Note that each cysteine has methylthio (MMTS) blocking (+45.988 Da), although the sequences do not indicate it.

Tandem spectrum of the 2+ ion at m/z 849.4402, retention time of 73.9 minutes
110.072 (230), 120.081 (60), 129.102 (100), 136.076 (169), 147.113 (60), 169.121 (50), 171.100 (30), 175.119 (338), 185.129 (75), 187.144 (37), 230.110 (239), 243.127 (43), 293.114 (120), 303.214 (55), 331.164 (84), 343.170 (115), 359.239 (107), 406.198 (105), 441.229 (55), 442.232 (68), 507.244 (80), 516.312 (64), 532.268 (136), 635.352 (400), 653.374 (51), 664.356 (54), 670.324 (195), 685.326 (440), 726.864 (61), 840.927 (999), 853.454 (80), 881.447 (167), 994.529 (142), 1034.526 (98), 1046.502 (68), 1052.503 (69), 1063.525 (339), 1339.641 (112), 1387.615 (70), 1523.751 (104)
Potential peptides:
1) RGEAHLAVNDFELAR	strong
Modified residues: none | Elemental formula: C73H116N24O23 | Monoisotopic mass: 1696.8645 Da | Error: +0.8 ppm | Explained intensity: 59% | Bonds covered: 6 of 14 | Order not shown by the fragments: R1-E3, A4-L6, A7-D10, F11-E12
Fragment matches: 175.119 y1, 359.239 y3, 635.352 y5, 1034.526 y9, 343.170 b3, 664.356 b6, 1063.525 b10, 532.268 b10^2, 1339.641 b12, 670.324 b12^2, 726.864 b13^2, 1523.751 b14, 1046.502 b10-NH3, 840.927 precursor-NH3^2, 185.129 int. LA, 110.072 H immonium, 120.081 F immonium

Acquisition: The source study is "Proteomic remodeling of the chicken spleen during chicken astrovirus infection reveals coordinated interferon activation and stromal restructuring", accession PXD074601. The sample originates from Gallus gallus. Experimental condition: strain: specific-pathogen-free White Leghorn; material: spleen; time: 4 days post-infection. Proteolysis was carried out with trypsin. Instrument = Q Exactive.